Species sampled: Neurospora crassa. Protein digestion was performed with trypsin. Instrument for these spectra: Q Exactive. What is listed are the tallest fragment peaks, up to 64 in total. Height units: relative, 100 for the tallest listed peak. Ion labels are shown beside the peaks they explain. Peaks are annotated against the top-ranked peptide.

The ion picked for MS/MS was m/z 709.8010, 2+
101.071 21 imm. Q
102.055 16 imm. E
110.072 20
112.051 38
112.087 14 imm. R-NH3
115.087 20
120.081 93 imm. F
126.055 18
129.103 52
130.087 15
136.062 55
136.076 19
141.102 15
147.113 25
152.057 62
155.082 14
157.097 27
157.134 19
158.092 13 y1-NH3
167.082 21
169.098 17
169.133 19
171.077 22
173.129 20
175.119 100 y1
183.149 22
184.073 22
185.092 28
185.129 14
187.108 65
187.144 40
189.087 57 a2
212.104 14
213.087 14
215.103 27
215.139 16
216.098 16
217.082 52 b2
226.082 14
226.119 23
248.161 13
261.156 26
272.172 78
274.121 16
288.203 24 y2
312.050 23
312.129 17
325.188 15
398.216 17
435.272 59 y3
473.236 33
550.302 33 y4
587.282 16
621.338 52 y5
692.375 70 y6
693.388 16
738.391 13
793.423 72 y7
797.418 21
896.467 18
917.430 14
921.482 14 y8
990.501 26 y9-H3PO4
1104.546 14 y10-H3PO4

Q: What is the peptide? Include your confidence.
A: SENS[Phospho]QTAADFIR
Match probability: 0.99
Close rivals: n/a

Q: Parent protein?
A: Metaphase-anaphase transition protein (NCU04328, Q7S7K9), residues 37 to 48.

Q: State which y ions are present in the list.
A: y1, y2, y3, y4, y5, y6, y7 and y8.

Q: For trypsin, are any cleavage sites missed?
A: Zero.

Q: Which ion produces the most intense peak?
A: The identity of the m/z 175.119 peak is y1: the last residue (R), charge 1+.